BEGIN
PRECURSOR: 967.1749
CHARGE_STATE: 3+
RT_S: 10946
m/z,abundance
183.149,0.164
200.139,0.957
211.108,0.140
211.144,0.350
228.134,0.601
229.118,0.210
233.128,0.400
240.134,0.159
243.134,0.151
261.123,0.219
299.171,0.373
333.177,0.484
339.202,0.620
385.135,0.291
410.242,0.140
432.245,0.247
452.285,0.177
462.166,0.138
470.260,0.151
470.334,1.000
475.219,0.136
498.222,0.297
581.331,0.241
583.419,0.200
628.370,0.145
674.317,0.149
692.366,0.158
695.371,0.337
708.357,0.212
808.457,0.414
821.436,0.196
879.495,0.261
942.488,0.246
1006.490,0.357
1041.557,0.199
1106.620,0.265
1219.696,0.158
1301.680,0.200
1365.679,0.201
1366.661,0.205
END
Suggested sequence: NIAPLQIENLILDSPYVDQAM[Oxidation]IVGEK, probable, 90%
Modifications: oxidation on M21
Calculated mass: 2898.5049 Da
Error: -0.7 ppm
Explained intensity: 61%
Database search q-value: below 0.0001
Source protein: Long-chain-fatty-acid--CoA ligase, putative (CT1156, Q8KD98)
Protein's organism: Chlorobaculum tepidum
Observed mass: 2898.503 Da
Labelled peaks:
200.139 → a2
211.108 → b2-NH3
228.134 → b2
299.171 → b3
333.177 → y3
339.202 → internal-PLQ
410.242 → internal-APLQ
432.245 → y4
452.285 → internal-PLQI
462.166 → internal-DQAM[Oxidation]
470.260 → internal-IENL
475.219 → internal-PYVD
581.331 → internal-PLQIE
628.370 → y6-CH4SO
674.317 → internal-PYVDQA
692.366 → y6
695.371 → internal-PLQIEN
879.495 → b8
942.488 → y9-CH4SO
1006.490 → y9
1041.557 → y10-CH4SO
1106.620 → b10
1219.696 → b11
1301.680 → y12-CH4SO
1365.679 → y12

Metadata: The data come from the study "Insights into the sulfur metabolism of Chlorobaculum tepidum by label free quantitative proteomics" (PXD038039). The sample under study is from Chlorobaculum tepidum TLS. Recorded for this sample: material: whole cell lysate; time: 40 hours post incubation. The protease here was trypsin. Fragmentation = HCD.